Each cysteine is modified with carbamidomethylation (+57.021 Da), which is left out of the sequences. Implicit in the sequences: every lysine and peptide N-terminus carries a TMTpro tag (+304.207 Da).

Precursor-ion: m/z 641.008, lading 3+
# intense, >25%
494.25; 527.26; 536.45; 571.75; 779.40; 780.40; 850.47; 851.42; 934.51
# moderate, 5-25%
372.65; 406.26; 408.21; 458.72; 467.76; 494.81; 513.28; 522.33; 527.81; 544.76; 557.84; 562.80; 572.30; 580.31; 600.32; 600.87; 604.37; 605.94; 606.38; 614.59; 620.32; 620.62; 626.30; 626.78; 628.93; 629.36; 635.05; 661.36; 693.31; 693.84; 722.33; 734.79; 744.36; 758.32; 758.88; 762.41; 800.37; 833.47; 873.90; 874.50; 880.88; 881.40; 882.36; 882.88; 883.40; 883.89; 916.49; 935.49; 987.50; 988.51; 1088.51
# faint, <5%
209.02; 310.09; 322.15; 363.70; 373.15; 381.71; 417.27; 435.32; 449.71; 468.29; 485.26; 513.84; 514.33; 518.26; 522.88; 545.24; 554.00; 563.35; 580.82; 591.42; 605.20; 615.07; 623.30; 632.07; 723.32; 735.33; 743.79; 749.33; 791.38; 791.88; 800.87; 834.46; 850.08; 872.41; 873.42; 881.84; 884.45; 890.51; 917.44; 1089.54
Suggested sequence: TPTGTATHAGGETLFR
P(correct): 0.99
Modified residues: only the fixed ones
Formula: C77[13C]7H134N22[15N]2O27
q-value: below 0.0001
Source protein: Choice-of-anchor A family protein (KY5_0764, A0A291Q2F1)
Position in protein: 214-229
Organism: Streptomyces formicae
Residues the ladder does not order: P2-T3
Assignments:
y(2) 322.15
b(1) 406.26
y(3)-H2O 417.27
y(3) 435.32
y(9)++ 494.25
y(4)-H2O 518.26
b(8)-H2O++ 527.26
b(8)++ or y(4) 536.45
y(10)++ 544.76
b(9)-H2O++ 562.80
b(9)++ 571.75
y(11)++ 580.31
b(10)++ 600.32
b(3) 604.37
b(11)++ 628.93
parent-H2O+++ 635.05
b(4) 661.36
b(12)++ 693.31
y(6) 722.33
y(6) iso1 723.32
b(13)++ or b(5)-H2O 744.36
y(15)++ 758.32
b(5) 762.41
y(7) 779.40
y(7) iso1 780.40
b(6) 833.47
b(6) iso1 834.46
y(8) 850.47
y(8) iso1 851.42
b(15)++ 873.90
b(7)-H2O 916.49
b(7)-H2O iso1 917.44
b(7) 934.51
b(7) iso1 935.49
y(9) 987.50
y(9) iso1 988.51
y(10) 1088.51
y(10) iso1 1089.54

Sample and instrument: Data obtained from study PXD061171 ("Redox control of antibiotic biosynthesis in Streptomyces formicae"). Sampled organism(s): Streptomyces formicae. Sample details: material: whole-cell biomass; medium: SFM agar; time: 5 days growth. Peptides were produced with trypsin as the protease. The instrument was Orbitrap Eclipse, and the fragmentation method was CID. Low-resolution MS/MS; allow 0.5 m/z on fragment masses.